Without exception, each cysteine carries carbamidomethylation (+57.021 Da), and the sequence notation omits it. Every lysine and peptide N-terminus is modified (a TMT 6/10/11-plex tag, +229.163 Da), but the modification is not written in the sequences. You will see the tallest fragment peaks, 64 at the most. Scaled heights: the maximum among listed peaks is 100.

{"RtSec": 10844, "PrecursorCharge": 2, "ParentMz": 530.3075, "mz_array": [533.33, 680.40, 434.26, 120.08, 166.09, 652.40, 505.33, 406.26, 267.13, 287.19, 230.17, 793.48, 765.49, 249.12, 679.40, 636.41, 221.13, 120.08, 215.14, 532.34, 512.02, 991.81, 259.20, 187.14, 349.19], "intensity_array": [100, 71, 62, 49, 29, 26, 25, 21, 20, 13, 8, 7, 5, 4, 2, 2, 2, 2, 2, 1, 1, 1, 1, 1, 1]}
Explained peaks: 166.09 is y1+ +F, 267.13 is y2+ +T, 287.19 is b1+ +G, 434.26 is b2+ +F, 533.33 is b3+ +V, 680.40 is b4+ +F, 793.48 is b5+ +I, 249.12 is y2-H2O+, 259.20 is a1+, 406.26 is a2+, 505.33 is a3+, 652.40 is a4+, 765.49 is a5+, 187.14 is int IT-CO, 215.14 is int IT, 120.08 is Imm-F, 230.17 is whole tag
Matches:
  GFVFITF, 0.50
  GFVFLTF, 0.50
Leucine and isoleucine cannot be told apart here.
Observed mass: 1058.600 Da

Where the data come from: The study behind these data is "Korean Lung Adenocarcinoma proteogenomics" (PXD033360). The sample material stems from Homo sapiens. Sample conditions: material: lung tissue; clinical group: never-smoker lung adenocarcinoma without EGFR or ALK alteration; extract: tryptic peptides, high-pH reversed-phase fraction, global proteome; fraction: 5. Cleavage enzyme: trypsin. Run on Q Exactive, fragmented with HCD.